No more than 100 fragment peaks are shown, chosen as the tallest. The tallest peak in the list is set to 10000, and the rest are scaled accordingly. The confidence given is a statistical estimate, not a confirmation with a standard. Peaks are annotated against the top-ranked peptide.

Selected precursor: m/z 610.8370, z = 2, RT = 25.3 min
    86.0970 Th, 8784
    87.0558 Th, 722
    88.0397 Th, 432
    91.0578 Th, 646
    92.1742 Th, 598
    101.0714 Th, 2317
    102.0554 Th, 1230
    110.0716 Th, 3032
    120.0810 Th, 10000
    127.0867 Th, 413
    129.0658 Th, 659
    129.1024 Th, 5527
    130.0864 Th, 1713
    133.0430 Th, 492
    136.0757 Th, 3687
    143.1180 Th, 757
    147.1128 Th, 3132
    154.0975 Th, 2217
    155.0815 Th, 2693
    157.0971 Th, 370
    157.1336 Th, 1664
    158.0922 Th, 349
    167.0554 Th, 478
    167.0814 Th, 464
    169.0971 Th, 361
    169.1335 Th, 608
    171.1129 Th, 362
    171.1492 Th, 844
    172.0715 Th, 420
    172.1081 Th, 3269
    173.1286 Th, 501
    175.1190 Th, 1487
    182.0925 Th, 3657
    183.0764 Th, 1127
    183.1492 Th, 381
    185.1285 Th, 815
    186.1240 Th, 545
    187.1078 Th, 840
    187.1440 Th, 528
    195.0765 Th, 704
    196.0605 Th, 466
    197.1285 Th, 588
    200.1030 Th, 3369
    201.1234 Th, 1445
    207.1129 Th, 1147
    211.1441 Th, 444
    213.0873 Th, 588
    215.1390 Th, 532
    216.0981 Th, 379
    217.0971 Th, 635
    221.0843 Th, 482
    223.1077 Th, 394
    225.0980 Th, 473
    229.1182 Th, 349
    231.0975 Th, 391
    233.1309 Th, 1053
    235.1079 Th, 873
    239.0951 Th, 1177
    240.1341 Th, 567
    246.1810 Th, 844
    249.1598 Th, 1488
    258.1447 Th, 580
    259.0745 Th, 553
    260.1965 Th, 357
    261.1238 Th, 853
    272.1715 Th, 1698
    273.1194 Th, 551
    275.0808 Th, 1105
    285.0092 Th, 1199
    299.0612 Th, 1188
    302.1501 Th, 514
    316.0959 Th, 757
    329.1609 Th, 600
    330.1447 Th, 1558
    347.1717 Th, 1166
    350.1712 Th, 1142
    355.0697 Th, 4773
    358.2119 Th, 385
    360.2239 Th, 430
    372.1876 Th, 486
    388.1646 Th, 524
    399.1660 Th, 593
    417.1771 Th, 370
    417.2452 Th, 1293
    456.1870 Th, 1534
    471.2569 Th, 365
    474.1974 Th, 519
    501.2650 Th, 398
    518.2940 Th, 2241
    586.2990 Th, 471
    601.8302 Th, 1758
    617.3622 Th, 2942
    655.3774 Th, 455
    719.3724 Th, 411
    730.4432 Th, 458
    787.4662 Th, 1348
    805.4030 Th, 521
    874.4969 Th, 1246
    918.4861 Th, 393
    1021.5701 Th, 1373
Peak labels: 86.0970 is immonium L/I; 87.0558 is immonium N; 101.0714 is a(1); 120.0810 is immonium F; 129.1024 is y(1)-H2O; 130.0864 is y(1)-NH3; 143.1180 is internal GI-CO; 147.1128 is y(1); 171.1129 is internal GI; 172.0715 is internal GN; 172.1081 is a(2); 173.1286 is internal VT-CO; 182.0925 is b(2)-H2O; 183.0764 is b(2)-NH3; 200.1030 is b(2); 201.1234 is internal VT; 207.1129 is internal FS-CO; 217.0971 is internal FS-H2O; 235.1079 is internal FS; 240.1341 is internal SGI-H2O; 246.1810 is y(2); 258.1447 is internal SGI; 273.1194 is internal TGN; 329.1609 is b(3)-H2O; 330.1447 is b(3)-NH3; 347.1717 is b(3); 360.2239 is y(3); 372.1876 is internal VTGN; 417.1771 is b(4)-NH3; 417.2452 is y(4); 474.1974 is b(5)-NH3; 501.2650 is y(5)-NH3; 518.2940 is y(5); 586.2990 is b(6)-H2O; 601.8302 is p-H2O 2+; 617.3622 is y(6); 730.4432 is y(7); 787.4662 is y(8); 874.4969 is y(9); 1021.5701 is y(10)
Best match: QAFSGIVTGNVK (99%)
Calculated monoisotopic mass: 1219.6561 Da | Explained intensity: 56% | Cleavages seen: 10 of 11 | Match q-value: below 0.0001 | Taxon: Aliivibrio salmonicida | Observed mass: 1219.659 Da

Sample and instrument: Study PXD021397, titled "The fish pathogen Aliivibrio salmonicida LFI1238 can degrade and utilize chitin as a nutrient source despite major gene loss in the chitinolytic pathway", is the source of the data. The sample comes from Aliivibrio salmonicida LFI1238. Conditions of this sample: strain: LFI1238; medium: minimal medium with 1% beta-chitin as sole carbon source; time: mid-exponential phase. Protease used: trypsin. Fragmentation was carried out by HCD, with Q Exactive as the instrument.